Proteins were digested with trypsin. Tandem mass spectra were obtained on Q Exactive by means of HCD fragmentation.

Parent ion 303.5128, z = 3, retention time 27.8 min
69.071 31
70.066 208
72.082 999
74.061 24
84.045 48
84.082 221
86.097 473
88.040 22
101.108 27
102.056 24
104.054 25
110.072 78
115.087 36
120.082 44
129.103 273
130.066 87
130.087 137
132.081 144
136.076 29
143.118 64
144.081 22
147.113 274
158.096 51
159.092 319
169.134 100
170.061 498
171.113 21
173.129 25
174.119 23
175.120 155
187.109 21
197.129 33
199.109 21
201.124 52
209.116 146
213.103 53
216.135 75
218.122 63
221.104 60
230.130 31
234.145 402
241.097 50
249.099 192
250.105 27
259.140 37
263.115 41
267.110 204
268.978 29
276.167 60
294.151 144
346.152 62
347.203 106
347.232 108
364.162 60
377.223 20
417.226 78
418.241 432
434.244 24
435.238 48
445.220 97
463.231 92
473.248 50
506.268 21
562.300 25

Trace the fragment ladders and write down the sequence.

The precursor is at m/z 303.5128, its charge is 3+, and its neutral mass is 907.517 Da.

Starting from water plus a proton (19.018), the y series reads from the C-terminus:
y1 147.113: +128.095 = K
y2 234.145: +87.032 = S
y3 347.232: +113.087 = L/I
Between the last y ion and the whole peptide (MH+): 561.29 = an unresolved gap

b ladder, read from the N-terminal end, beginning with a proton (1.007):
b2 267.110: +266.103 = a gap, perhaps E + H
b3 364.162: +97.052 = P
b4 463.231: +99.069 = V
b5 562.300: +99.069 = V
Last b ion to whole peptide (MH+, less water): 328.21 = an unresolved gap

Putting the steps together: {266.103}PVVLSK. This is not a full sequence. Each L may be isoleucine.

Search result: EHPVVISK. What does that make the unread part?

The gap of 266.103 is EH, calculated 266.102.
The peptide's calculated mass is 907.513 Da.

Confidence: very high
Fragment annotation: y1 (147.113), y1(2+) (74.061), y2 (234.145), y3 (347.232), y3(2+) (174.119), b2 (267.110), b3 (364.162), b4 (463.231), b5 (562.300), y1-H2O (129.103), y1-NH3 (130.087), y2-H2O (216.135), b2-H2O (249.099), b3-H2O (346.152), b4-H2O (445.220), a1 (102.056), a4 (435.238), int PV-CO (169.134), int IS-CO (173.129), int PV (197.129), int IS (201.124), imm P (70.066), imm V (72.082), imm E-H2O (84.045), imm K-NH3 (84.082), imm L/I (86.097), imm K (101.108), imm H (110.072)